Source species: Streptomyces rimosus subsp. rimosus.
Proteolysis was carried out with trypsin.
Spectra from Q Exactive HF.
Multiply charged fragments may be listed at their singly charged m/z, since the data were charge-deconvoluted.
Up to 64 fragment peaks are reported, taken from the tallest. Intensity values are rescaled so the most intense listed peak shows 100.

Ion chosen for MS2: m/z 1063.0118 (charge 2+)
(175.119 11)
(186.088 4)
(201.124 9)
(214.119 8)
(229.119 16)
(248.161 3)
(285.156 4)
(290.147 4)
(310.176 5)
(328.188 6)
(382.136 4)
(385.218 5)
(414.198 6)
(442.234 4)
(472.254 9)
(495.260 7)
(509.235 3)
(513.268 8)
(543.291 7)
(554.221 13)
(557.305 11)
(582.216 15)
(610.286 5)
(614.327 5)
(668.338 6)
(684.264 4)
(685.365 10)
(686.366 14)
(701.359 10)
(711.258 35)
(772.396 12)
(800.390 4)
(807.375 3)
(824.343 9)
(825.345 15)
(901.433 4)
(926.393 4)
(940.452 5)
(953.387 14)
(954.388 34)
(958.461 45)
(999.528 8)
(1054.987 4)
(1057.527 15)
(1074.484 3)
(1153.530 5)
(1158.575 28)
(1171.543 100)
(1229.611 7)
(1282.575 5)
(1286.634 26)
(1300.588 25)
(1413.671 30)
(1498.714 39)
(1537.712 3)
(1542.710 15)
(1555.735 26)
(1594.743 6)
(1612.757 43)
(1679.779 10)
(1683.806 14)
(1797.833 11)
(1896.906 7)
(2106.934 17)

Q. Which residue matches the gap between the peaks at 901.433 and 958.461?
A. A difference of 57.028 is observed; it matches glycine (G), residue mass 57.021.

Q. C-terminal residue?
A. Lysine, i.e. K.

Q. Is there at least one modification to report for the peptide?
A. No, none.

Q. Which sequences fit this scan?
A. EVVNAGGPDGATVGEASAASHTK, 99%

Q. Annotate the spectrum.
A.
186.088: internal NA
201.124: a2
214.119: internal VN
229.119: b2
248.161: y2
285.156: internal VNA
310.176: b3-H2O
328.188: b3
385.218: y3
442.234: b4
472.254: y4
495.260: b5-H2O
513.268: b5
543.291: y5
610.286: b7-NH3
614.327: y6
701.359: y7
772.396: y8
901.433: y9
940.452: y10-H2O
958.461: y10
1057.527: y11
1158.575: y12
1229.611: y13
1286.634: y14
1498.714: y16
1537.712: y17-H2O
1555.735: y17
1594.743: y18-H2O
1612.757: y18
1683.806: y19
1797.833: y20
1896.906: y21